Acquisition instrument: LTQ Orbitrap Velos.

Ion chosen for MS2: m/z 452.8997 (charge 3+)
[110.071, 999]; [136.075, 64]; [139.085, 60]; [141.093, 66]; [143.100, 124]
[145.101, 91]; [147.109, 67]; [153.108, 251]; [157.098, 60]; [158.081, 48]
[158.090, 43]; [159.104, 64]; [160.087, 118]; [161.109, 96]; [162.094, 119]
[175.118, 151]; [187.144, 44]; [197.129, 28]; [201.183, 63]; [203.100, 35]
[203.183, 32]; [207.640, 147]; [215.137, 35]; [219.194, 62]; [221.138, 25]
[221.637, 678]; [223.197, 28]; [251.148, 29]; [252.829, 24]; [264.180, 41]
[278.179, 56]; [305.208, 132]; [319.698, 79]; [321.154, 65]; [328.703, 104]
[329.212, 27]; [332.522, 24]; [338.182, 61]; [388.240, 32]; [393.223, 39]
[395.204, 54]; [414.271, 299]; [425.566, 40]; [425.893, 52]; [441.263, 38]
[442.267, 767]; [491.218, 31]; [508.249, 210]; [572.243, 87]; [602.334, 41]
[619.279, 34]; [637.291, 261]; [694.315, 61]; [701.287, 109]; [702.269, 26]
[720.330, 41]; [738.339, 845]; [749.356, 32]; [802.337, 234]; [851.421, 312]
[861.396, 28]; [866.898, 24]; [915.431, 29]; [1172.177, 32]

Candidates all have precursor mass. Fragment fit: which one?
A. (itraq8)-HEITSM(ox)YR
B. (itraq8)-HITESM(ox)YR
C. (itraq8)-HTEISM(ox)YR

Candidate B. Ion types: b and y; matched: 7 for A, 11 for B and 7 for C.

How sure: confident, 99%
Interpreted peaks:
mz,ion
175.118,y1 +R
338.182,y2 +Y
572.243,y4 +SM(ox)
701.287,y5 +E
802.337,y6 +T
915.431,y7 +I
442.267,b1 +(itraq8)-H
221.637,b1++
278.179,b2++ +I
328.703,b3++ +T
393.223,b4++ +E
158.090,y1-NH3
321.154,y2-NH3
508.249,y4-CH4SO
637.291,y5-CH4SO
738.339,y6-CH4SO
851.421,y7-CH4SO
319.698,b3-H2O++
414.271,a1
187.144,int. IT-CO
197.129,int. IT-H2O
215.137,int. IT
110.071,H immonium
136.075,Y immonium
305.208,whole tag